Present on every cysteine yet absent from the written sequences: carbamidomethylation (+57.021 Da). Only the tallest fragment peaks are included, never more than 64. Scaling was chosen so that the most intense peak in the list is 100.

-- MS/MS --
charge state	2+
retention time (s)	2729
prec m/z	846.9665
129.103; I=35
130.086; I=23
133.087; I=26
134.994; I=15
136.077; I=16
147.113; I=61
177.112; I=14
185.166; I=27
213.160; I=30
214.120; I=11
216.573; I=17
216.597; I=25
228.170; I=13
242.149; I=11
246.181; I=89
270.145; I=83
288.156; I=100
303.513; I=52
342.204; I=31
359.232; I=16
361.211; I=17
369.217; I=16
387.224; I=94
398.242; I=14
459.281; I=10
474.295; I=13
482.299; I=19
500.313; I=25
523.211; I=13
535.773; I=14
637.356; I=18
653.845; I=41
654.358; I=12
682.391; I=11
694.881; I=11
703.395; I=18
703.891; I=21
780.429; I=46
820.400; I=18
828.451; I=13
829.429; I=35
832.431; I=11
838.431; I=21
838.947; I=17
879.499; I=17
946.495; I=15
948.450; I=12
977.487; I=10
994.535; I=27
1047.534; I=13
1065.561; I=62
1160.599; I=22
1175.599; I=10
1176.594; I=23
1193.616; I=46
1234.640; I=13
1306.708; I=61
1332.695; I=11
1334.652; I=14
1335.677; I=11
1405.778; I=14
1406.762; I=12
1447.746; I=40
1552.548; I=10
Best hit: SSIVLQADNKYIDVK (confidence 99%)
Mass error: +5.3 ppm
Intensity explained: 68%
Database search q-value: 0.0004
Observed mass: 1691.918 Da
Residues whose order the peaks leave open: S1-I3, N9-K10
Fragment assignments:
129.10: y1-H2O+
130.09: y1-NH3+
136.08: immonium Y
147.11: y1+
185.17: int IV-CO
213.16: int IV
228.17: y2-H2O+
242.15: int LQ
246.18: y2+
270.15: b3-H2O+
288.16: b3+
359.23: a4+
361.21: y3+
369.22: b4-H2O+
387.22: b4+
474.30: y4+
482.30: b5-H2O+
500.31: b5+
637.36: y5+
653.85: y11++
694.88: y12-NH3++
703.40: y12++
703.89: y12++ isotope
879.50: y7+
977.49: y8-NH3+
994.54: y8+
1047.53: y9-H2O+
1065.56: y9+
1175.60: y10-H2O+
1176.59: y10-NH3+
1193.62: y10+
1306.71: y11+
1332.70: b12+
1405.78: y12+
1447.75: b13+

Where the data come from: The sample originates from Cohnella sp. The proteins underwent trypsin digestion. Mass spectrometer: Q Exactive HF. Fragmentation method: HCD.